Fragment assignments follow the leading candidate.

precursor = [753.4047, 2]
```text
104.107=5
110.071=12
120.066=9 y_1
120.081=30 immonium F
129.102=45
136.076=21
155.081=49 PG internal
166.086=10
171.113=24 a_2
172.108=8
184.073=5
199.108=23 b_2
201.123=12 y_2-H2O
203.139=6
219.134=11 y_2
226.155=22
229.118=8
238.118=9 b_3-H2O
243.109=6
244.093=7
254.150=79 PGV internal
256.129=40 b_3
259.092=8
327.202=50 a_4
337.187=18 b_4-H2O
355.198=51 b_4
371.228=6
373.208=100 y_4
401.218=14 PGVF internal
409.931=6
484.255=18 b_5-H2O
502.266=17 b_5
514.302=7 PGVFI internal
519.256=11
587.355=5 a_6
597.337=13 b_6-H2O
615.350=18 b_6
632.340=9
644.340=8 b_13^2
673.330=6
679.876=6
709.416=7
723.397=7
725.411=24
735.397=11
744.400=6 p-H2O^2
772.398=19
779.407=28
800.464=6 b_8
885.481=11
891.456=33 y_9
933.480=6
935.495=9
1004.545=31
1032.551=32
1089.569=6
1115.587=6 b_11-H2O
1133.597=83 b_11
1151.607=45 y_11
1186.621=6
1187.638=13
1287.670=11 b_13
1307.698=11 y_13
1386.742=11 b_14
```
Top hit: TPGVFIGKGFEPGVT - confident, 99%
Monoisotopic mass: 1504.7926 Da | Precursor mass error: +1.5 ppm | Share of listed intensity explained: 66% | Measured neutral mass: 1504.795 Da | Order taken from the database: T1-P2, G7-K8, G9-E11, P12-G13

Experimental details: The study's record names Homo sapiens and Human immunodeficiency virus 1. HLA class I-peptide complexes immunoprecipitated with W6/32 from infected cells, acid-eluted, RP-HPLC pre-fractionated into odd/even pools; nanoLC C18 60 min gradient, Q Exactive HF-X DDA, HCD. The peptides went into the measurement without being digested by a protease.